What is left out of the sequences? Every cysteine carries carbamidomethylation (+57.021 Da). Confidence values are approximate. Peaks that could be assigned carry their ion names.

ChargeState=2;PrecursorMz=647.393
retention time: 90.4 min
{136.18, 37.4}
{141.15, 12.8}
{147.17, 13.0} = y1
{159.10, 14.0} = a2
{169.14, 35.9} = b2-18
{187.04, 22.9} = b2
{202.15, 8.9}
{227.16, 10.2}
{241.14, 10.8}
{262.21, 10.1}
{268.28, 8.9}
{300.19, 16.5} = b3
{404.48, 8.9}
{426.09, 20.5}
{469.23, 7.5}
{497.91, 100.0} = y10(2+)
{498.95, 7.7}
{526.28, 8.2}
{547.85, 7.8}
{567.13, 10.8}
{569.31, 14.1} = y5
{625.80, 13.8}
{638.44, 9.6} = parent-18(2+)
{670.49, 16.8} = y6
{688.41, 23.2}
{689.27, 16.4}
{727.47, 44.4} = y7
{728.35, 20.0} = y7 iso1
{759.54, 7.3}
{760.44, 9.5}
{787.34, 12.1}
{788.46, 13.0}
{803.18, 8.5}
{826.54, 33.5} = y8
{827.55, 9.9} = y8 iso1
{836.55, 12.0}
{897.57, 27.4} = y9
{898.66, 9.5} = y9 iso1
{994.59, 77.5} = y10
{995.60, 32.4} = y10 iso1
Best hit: DALPAVGTPVIIK (secure)
Modified residues: none
Calculated monoisotopic mass: 1292.7704 Da
Intensity explained: 63%
Bond coverage: 8 of 12
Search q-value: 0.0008
Neutral mass: 1292.771 Da
Order not shown by the fragments: D1-A2, P9-I12

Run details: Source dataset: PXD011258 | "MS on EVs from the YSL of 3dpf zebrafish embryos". The sample was sourced from Danio rerio. Protein digestion was performed with trypsin. Measured on LTQ Orbitrap (HCD). Fragment masses are of low resolution, good to about 0.5 m/z.